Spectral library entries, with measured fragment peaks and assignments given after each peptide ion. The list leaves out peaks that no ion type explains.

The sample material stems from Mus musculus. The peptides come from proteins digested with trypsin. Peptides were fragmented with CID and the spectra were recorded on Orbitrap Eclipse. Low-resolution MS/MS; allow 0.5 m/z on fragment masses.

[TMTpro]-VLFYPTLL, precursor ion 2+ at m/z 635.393
(245.09 7%) [y2]
(425.18 7%) [y4-18]
(443.41 59%) [y4]
(606.31 12%) [y5]
(626.42 19%) [parent-18^2]
(664.45 17%) [b3]
(827.61 100%) [b4]
(828.65 8%) [b4 13C]
(1007.51 8%) [b6-18]
(1025.62 21%) [b6]
Confidence: firm